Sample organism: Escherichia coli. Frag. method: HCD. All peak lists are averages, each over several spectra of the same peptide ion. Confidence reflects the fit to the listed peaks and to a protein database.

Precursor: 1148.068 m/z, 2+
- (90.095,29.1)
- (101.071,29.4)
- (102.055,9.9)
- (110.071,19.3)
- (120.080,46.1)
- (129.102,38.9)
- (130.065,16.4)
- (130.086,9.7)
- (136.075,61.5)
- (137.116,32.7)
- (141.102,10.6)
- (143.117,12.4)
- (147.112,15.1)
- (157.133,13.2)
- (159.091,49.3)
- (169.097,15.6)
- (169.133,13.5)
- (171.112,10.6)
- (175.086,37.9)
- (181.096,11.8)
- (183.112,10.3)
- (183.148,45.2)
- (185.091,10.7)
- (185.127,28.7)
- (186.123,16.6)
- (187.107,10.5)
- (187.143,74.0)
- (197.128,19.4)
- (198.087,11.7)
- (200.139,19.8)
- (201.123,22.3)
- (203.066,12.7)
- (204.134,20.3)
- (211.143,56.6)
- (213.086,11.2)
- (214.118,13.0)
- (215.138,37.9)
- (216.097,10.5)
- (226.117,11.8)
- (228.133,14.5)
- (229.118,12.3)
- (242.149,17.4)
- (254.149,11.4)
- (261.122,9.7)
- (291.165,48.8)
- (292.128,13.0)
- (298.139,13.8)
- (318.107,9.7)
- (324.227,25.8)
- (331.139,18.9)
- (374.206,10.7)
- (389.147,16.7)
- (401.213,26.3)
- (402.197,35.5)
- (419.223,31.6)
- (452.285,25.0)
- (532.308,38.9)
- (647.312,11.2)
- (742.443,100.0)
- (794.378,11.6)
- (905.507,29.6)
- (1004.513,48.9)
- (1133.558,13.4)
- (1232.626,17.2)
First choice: TLSDWDGVW[+15.9949]QSVYPLLQSGK (low) / TLSDW[+15.9949]DGVWQSVYPLLQSGK (low)
The site of the modification is ambiguous.
Assigned peaks, assuming the first: 742.443 y7, 187.143 a2, 136.075 Imm-Y, 159.091 Imm-W, 291.165 y3, 532.308 y5, 129.102 y1-H2O, 215.138 b2, 402.197 y4-NH3, 419.223 y4, 905.507 y8, 101.071 Imm-Q, 401.213 y4-H2O, 324.227 int(PLL), 452.285 int(PLLQ), 204.134 y2, 197.128 b2-H2O, 389.147 int(SDW), 186.123 y2-H2O, 147.112 y1, 374.206 int(YPL), 187.107 y2-NH3, 130.086 y1-NH3